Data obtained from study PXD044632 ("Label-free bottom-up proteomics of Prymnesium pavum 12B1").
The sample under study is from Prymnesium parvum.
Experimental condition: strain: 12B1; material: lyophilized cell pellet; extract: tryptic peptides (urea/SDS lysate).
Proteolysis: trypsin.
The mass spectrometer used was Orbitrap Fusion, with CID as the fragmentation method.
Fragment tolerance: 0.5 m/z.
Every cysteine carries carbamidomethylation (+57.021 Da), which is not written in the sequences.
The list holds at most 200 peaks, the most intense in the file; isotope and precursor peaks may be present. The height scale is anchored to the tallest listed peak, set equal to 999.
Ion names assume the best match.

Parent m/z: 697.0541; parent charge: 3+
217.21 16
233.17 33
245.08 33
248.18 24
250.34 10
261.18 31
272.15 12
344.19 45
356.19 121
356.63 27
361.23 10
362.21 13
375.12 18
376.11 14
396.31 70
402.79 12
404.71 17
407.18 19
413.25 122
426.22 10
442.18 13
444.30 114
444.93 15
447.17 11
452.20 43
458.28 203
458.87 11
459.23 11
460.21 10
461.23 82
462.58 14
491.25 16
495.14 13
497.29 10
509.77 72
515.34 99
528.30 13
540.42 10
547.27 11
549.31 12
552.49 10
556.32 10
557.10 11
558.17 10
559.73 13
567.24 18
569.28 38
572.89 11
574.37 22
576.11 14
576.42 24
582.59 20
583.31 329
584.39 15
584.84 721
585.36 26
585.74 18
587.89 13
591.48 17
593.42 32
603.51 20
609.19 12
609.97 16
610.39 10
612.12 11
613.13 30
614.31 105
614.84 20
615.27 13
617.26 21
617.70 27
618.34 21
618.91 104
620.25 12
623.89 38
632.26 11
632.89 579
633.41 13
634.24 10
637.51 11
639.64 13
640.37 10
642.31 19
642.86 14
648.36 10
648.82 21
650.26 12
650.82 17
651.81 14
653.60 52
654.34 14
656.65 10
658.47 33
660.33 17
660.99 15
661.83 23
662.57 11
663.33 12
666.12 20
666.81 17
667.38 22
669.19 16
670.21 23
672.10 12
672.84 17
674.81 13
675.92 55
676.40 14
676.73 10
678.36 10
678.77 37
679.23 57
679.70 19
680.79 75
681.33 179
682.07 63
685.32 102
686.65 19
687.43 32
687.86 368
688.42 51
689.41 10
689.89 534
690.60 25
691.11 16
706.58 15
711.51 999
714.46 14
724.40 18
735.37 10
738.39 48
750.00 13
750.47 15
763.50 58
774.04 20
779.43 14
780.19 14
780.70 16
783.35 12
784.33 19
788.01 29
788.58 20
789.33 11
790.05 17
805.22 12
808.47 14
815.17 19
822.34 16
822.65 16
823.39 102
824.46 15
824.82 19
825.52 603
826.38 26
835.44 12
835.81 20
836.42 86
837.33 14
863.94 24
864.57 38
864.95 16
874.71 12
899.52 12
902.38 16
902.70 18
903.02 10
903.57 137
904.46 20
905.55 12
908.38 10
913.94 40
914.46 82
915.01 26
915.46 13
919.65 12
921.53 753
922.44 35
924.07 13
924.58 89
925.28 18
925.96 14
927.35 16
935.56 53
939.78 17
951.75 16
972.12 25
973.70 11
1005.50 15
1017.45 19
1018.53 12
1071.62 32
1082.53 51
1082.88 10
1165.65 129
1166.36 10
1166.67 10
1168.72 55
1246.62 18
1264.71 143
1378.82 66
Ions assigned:
- y2, 248.18
- y4, 444.30
- y5, 515.34
- y6, 614.31
- y7, 711.51
- y8, 825.52
- y8 2+, 413.25
- y9, 924.58
- y10, 1071.62
- y11, 1168.72
- y11 2+, 584.84
- b2, 261.18
- b8 2+, 461.23
- b9 2+, 509.77
- b10, 1165.65
- b10 2+, 583.31
- b11, 1264.71
- b11 2+, 632.89
- b12, 1378.82
- b12 2+, 689.89
- b13 2+, 738.39
- b14 2+, 788.01
- b15 2+, 823.39
- b18 2+, 972.12
- b8-H2O, 903.57
- a2, 233.17
- b3-H2O or y7 2+, 356.19
- b12-NH3 2+ or b12-H2O 2+, 681.33
- b8 or b17 2+, 921.53
- y8 isotope, 826.38
- b8-H2O isotope, 904.46
Hits:
1. IFLHHSSVPFVNPVAPVTK	0.99
Modified residues: none
Molecular formula: C100H153N25O24
Mass error: -5.5 ppm
Intensity explained: 61%
Cleavages seen: 11 of 18
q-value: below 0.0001
Order not shown by the fragments: I1-F2, L3-V8, P16-V17